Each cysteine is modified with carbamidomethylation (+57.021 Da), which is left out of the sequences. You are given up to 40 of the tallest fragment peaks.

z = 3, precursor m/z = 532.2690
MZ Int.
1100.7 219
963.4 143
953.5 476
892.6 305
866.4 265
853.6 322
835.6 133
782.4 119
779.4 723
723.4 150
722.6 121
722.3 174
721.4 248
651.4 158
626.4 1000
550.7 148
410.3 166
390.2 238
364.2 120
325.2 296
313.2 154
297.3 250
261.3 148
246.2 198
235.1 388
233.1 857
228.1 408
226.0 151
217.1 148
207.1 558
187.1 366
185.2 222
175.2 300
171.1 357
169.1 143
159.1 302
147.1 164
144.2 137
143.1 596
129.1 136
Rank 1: FISFFSSPHEQLR, probability 99%
Modified residues: none; Elemental formula: C75H107N19O20; Theoretical neutral mass: 1593.7940 Da; Share of listed intensity explained: 29%; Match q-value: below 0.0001; Protein match: Importin N-terminal domain-containing protein (AB1Y20_012544, A0AB34IKZ2); Location: 178-190; Species: Prymnesium parvum; Measured neutral mass: 1593.785 Da
Explained peaks: 175.2 is y1; 233.1 is a2; 261.3 is b2; 390.2 is y6++; 550.7 is y9++; 779.4 is y6; 866.4 is y7; 953.5 is y8; 1100.7 is y9

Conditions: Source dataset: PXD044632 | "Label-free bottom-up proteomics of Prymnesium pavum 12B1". Sampled organism(s): Prymnesium parvum. Sample conditions: strain: 12B1; material: lyophilized cell pellet; extract: tryptic peptides (urea/SDS lysate). Digest: trypsin. Instrument and fragmentation method: Orbitrap Fusion, HCD. The fragment scans are low resolution (about ±0.5 m/z).